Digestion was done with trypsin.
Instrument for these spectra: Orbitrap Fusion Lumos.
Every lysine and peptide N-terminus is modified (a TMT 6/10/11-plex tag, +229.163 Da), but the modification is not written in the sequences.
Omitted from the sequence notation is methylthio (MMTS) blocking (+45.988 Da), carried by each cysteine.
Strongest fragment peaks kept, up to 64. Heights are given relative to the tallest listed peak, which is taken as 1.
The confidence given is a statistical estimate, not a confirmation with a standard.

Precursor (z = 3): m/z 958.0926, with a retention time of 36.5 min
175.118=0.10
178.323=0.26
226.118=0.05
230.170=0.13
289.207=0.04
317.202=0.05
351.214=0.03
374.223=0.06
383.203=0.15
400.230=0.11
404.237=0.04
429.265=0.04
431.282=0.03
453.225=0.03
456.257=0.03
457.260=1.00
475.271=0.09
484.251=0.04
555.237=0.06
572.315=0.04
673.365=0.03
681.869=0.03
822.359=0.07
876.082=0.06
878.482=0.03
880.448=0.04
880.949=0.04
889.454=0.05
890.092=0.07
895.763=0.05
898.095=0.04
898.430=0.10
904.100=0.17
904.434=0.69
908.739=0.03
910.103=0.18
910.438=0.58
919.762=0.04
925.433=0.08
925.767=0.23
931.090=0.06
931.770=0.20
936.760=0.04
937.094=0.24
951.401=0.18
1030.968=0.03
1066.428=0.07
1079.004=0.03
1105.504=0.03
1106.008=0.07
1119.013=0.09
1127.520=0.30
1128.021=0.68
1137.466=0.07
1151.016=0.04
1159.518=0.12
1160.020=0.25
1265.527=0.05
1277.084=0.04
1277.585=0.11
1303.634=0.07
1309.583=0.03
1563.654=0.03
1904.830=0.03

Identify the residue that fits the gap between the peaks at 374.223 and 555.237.
The match is threonine (T) with phosphorylation: gap 181.014, residue mass 181.014.

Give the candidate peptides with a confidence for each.
* SGT[+79.9663]PPRPGSVTNM[+15.9949]QADECTATPQR | secure, 99%

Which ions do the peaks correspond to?
457.26 -> b3-H3PO4; 1128.02 -> y21-CH4SO^2 isotope; 1127.52 -> y21-CH4SO^2; 1160.02 -> y21^2 isotope; 925.77 -> prec-H3PO4^3 isotope; 951.40 -> y8; 383.20 -> y3-NH3; 230.17 -> whole tag; 1159.52 -> y21^2; 400.23 -> y3; 175.12 -> y1; 925.43 -> prec-H3PO4^3; 1137.47 -> y10; 1066.43 -> y9; 822.36 -> y7; 555.24 -> b3; 374.22 -> b2; 317.20 -> b1; 1265.53 -> y11; 936.76 -> prec-CH4SO^3; 404.24 -> b6-H3PO4^2; 1151.02 -> y21-NH3^2; 289.21 -> a1; 484.25 -> y4-NH3; 572.32 -> y5; 681.87 -> b12-H3PO4^2; 673.37 -> y6; 1904.83 -> b16-NH3; 1563.65 -> y14-CH4SO; 351.21 -> int PPR; 453.23 -> b6^2

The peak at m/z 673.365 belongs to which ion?
Peak m/z 673.365 -> y6: the last 6 residues (TATPQR), charge 1+.